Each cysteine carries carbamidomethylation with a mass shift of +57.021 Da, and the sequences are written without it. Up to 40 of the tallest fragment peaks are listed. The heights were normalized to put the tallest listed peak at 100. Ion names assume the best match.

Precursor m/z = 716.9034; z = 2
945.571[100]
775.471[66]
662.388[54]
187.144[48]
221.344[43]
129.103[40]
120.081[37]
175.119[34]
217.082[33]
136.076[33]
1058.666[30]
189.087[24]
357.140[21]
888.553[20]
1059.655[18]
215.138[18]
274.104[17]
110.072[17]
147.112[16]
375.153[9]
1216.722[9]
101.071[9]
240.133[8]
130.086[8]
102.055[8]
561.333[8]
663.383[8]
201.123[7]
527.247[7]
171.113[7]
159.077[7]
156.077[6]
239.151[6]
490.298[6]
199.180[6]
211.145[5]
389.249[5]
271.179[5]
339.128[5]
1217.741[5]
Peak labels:
y1	175.12
y3	389.25
y4	490.30
y5	561.33
y6	662.39
y7	775.47
y8	888.55
y9	945.57
y10	1058.67
y12	1216.72
b2	217.08
b3	274.10
b4	375.15
y2-17	271.18
b4-18	357.14
b6-18	527.25
a2	189.09
GT internal	159.08
LG internal	171.11
TL-28 internal	187.14
TL internal	215.14
imm E	102.06
Putative peptide: SEGTLGLITATTLR 99%
Mods: none
Formula: C61H109N17O22
Calculated mass: 1431.7933 Da
Intensity explained: 66%
Bond coverage: 11 of 13
Protein match: Probable D-lactate dehydrogenase, mitochondrial (LDHD, Q86WU2)
Position in protein: 248-261
Measured neutral mass: 1431.792 Da

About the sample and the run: Species of origin: Homo sapiens. Recorded for this sample: material: kidney tissue; method: LC-MS/MS, Q Exactive HF. Fragmentation was carried out by HCD.